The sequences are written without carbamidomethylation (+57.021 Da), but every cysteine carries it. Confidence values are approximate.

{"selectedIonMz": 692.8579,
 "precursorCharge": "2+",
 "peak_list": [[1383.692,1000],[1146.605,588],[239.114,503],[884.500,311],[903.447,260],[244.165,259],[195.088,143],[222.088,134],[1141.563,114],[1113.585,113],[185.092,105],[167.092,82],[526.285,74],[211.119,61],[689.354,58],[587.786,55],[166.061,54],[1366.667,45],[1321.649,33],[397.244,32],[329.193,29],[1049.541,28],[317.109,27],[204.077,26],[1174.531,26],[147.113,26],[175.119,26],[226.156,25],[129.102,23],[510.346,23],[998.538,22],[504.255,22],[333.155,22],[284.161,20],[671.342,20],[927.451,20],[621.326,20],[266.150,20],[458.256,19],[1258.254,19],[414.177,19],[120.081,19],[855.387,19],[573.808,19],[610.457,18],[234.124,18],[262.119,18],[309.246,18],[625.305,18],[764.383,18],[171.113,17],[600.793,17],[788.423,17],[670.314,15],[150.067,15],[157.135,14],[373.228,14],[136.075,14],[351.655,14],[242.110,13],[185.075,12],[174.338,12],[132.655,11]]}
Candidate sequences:
1. THPSVLEYVDPK - 99%
Bonds covered: 6 of 11
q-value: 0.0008
Precursor neutral mass: 1383.701 Da
Assignments: y1 +K = 147.113, y2 +P = 244.165, y4 +VD = 458.256, y5 +Y = 621.326, y9 = 1049.541, y10 +P = 1146.605, y10²⁺ = 573.808, b2 +TH = 239.114, b7 = 764.383, b8 +Y = 927.451, b10 +VD = 1141.563, y1-H2O = 129.102, y2-H2O = 226.156, b5-H2O = 504.255, a2 = 211.119, PSV-H2O internal = 266.150, PSV internal = 284.161, PSVL internal = 397.244, PSVLE internal = 526.285, PSVLEY internal = 689.354, immonium Y = 136.075

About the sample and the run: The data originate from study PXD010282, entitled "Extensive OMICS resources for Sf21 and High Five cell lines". Organisms in this study: Spodoptera frugiperda and Trichoplusia ni. Conditions of this sample: strain: High Five; material: cells; extract: tryptic peptides, high pH reversed-phase prefractionated; method: MaxQuant Andromeda peak list, HCD FTMS. Protein cleavage by trypsin. The peak lists were processed by MaxQuant, which moves fragments of known charge to their 1+ m/z.